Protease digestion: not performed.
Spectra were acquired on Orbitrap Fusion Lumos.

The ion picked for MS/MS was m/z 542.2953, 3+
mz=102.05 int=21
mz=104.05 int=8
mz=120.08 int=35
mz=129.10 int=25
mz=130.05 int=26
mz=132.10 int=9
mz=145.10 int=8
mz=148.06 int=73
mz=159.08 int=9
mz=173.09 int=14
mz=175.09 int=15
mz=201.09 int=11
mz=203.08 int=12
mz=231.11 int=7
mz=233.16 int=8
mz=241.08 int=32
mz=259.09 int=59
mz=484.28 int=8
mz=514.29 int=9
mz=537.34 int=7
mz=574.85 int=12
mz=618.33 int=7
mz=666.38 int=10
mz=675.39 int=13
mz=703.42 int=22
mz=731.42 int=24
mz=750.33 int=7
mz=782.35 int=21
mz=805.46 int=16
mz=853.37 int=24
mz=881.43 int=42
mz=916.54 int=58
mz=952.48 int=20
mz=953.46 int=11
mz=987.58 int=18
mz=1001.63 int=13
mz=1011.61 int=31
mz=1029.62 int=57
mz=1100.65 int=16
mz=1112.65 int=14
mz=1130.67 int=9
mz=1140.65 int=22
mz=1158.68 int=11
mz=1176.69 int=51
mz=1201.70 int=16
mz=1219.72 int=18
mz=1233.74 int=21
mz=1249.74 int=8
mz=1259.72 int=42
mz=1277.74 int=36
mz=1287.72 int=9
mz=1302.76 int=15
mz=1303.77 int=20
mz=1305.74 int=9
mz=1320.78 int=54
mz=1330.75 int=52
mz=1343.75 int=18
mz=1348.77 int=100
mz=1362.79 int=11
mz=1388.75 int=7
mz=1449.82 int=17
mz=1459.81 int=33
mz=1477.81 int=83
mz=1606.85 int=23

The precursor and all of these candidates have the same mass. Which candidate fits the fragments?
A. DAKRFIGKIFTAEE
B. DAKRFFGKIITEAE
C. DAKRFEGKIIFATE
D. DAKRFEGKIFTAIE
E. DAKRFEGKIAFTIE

DAKRFIGKIFTAEE, labeled A.

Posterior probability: 0.99
Peak annotations:
102.05 → imm E
120.08 → imm F
130.05 → y1-H2O
145.10 → internal TA-CO
148.06 → y1
159.08 → a2
173.09 → internal TA
201.09 → internal AE
259.09 → y2-H2O
618.33 → b5
666.38 → b12-NH3(2+)
703.42 → a6
731.42 → b6
916.54 → b8
1001.63 → a9
1011.61 → b9-H2O
1029.62 → b9
1158.68 → b10-H2O
1176.69 → b10
1249.74 → a11
1259.72 → b11-H2O
1277.74 → b11
1320.78 → a12
1330.75 → b12-H2O
1348.77 → b12
1449.82 → a13
1459.81 → b13-H2O
1477.81 → b13